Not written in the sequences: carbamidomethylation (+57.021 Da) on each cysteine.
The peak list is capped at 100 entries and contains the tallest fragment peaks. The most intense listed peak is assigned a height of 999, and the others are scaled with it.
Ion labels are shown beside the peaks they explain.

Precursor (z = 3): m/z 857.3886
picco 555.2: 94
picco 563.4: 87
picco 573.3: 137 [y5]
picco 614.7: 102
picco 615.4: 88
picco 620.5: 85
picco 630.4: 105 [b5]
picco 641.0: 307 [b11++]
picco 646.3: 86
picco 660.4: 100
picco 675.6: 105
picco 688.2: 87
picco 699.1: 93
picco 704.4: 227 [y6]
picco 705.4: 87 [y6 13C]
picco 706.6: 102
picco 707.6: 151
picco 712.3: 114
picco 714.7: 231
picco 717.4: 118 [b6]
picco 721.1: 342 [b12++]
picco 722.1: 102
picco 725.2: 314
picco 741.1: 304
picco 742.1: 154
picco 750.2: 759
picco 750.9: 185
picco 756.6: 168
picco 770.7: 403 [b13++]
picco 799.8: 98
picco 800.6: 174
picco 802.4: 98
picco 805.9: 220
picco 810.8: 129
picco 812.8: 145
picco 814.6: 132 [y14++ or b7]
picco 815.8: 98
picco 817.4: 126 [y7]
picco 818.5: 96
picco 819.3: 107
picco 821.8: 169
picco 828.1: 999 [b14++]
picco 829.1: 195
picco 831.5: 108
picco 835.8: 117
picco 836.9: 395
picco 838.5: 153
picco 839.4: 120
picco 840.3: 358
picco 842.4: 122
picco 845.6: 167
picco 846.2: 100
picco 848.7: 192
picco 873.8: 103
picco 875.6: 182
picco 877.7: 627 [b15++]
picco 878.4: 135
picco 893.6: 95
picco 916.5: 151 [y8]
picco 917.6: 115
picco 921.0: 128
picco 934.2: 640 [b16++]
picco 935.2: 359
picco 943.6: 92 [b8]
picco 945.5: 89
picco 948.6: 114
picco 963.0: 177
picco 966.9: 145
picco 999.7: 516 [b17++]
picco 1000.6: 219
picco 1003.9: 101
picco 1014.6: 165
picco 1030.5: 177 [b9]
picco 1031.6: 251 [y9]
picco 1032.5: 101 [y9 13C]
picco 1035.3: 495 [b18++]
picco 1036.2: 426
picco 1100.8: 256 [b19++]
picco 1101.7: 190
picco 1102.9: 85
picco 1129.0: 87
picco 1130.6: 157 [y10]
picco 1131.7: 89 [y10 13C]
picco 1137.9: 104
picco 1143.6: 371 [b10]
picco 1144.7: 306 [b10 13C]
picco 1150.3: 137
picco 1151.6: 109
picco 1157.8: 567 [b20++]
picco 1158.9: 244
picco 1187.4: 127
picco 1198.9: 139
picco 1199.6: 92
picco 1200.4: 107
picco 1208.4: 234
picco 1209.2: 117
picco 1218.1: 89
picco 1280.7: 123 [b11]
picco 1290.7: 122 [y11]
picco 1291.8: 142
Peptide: RVEMNSPESLHCVDVLMAMNTH (confidence 99%)
Modifications: only the fixed ones; Molecular formula: C105H172N32O35S4; Precursor mass error: -4.1 ppm; Cleavages seen: 15 of 21; Observed mass: 2569.144 Da; Residues the ladder does not order: R1-N5, P7-E8, T21-H22

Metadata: The sample material stems from Trypanosoma brucei brucei TREU927. Affinity-purified small subunit assembly intermediate of the Trypanosoma brucei mitochondrial ribosome was analysed by LC-MS/MS to inventory mitoribosomal proteins and maturation factors. The inventory supported a cryo-EM structure. No comparison groups are designed. Sample conditions: strain: TREU927; material: affinity-purified mitoribosomal small subunit assembly intermediate. For digestion, trypsin was used. Mass spectrometer used: LTQ Orbitrap Elite. Low-resolution MS/MS; allow 0.5 m/z on fragment masses.